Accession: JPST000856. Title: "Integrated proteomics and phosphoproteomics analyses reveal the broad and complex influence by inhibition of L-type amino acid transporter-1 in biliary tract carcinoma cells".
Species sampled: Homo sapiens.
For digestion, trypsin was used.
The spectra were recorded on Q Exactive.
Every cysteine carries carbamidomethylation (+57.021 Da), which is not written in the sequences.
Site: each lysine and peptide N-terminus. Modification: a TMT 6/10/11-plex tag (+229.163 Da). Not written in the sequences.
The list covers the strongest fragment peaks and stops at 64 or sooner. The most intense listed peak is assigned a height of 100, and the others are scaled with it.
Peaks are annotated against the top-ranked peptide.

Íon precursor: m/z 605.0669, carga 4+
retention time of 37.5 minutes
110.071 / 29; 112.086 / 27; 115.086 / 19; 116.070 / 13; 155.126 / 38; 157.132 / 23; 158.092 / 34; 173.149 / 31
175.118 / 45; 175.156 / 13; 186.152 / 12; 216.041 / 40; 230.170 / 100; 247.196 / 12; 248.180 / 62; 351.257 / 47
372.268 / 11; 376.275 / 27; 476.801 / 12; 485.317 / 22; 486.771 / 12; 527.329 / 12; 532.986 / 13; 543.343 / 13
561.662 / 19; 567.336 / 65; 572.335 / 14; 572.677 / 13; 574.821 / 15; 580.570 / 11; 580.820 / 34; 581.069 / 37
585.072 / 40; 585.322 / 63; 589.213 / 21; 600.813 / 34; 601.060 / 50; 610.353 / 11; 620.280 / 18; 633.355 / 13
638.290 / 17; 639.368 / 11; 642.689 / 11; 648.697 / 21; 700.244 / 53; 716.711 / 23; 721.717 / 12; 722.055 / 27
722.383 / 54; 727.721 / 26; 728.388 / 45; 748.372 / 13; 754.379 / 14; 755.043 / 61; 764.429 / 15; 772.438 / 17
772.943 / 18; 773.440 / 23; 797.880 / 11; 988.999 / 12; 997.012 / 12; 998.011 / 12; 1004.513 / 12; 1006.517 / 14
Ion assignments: 175.118 (y1 +R), 589.213 (y4 +NY[Phospho]G), 372.268 (b2(2+) +KR), 485.317 (b4(2+) +PE), 567.336 (b8(3+)), 610.353 (b9(3+) +E), 748.372 (b12(3+) +NY[Phospho]G), 158.092 (y1-NH3), 700.244 (y5-H2O), 476.801 (b4-NH3(2+)), 580.570 (parent-H3PO4(4+)), 600.813 (parent-NH3(4+)), 112.086 (imm. R-NH3), 216.041 (imm. Y(ph)), 230.170 (cleaved tag), 601.060 (parent-NH3(4+) isotope)
Leading candidate: KRPEEEKDENY[Phospho]GR (highly likely)
Modifications: phosphorylation on Y11
Calculated mass: 2416.2356 Da
Precursor mass error: +1.2 ppm
Explained intensity: 33%
Organism: Homo sapiens
Stretches of unproven order: K1-R2, P3-E4, E5-D8, N10-G12